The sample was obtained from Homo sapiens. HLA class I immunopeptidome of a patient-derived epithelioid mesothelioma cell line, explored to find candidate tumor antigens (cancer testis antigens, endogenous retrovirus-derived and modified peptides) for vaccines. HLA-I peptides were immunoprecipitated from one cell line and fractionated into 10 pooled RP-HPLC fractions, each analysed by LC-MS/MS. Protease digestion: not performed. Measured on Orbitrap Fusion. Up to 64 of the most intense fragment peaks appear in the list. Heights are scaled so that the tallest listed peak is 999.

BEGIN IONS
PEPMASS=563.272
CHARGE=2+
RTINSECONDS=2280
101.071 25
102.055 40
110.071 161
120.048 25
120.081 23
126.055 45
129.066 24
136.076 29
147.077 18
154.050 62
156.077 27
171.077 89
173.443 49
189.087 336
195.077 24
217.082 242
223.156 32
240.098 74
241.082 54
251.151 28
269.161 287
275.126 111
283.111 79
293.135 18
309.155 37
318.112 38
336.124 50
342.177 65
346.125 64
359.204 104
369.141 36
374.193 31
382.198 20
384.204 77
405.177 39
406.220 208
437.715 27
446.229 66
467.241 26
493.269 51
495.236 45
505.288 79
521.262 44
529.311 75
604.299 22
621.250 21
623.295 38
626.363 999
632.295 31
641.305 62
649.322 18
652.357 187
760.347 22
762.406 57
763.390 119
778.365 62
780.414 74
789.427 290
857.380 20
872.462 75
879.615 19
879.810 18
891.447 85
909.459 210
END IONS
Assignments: a2 at 189.087; y2 at 269.161; b2 at 217.082; y7 at 909.459; y3 at 406.220; y5 at 652.357; imm(H) at 110.071; y6-NH3 at 763.390; y7-H2O at 891.447; y4 at 505.288; int(FVH) at 384.204; y6 at 780.414; y7-H2O++ at 446.229; b3 at 346.125; int(FVHH) at 521.262; imm(E) at 102.055; int(EQF) at 405.177; int(VHH) at 374.193; y2-H2O at 251.151; imm(Q) at 101.071; imm(F) at 120.081; b5 at 621.250; b7 at 857.380; y6-NH3++ at 382.198
Call: SEEQFVHHI (almost certain, 99%)
PTMs: none | Intensity explained: 45% | Backbone bonds with an ion: 6 of 8 | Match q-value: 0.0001 | Protein's organism: Homo sapiens | Measured neutral mass: 1124.529 Da